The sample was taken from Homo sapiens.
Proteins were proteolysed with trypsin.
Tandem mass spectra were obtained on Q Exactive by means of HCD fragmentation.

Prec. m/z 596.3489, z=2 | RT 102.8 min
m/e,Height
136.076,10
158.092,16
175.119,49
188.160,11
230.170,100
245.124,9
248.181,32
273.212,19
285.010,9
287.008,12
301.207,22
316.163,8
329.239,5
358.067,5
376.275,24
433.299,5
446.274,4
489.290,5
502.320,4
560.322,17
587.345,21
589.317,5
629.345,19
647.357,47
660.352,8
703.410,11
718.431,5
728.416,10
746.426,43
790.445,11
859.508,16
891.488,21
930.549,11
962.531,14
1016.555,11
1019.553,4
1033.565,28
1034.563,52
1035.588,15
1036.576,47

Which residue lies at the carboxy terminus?
Arginine, symbol R.

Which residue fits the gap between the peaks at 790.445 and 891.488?
The observed gap, 101.043, agrees with the residue mass of threonine (T), 101.048.

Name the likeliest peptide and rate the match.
{"[TMT6plex]-ATSASVLASR": "99%"}

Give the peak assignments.
mz,ion
158.092,y1-NH3
175.119,y1
230.170,whole tag
245.124,y2-NH3
273.212,a1
301.207,b1
316.163,y3-NH3
446.274,y4
489.290,b3
560.322,b4
587.345,prec-H2O++
629.345,b5-H2O
647.357,b5
703.410,y7
718.431,a6
728.416,b6-H2O
746.426,b6
790.445,y8
859.508,b7
891.488,y9
930.549,b8

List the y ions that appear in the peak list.
y1, y4, y7, y8 and y9.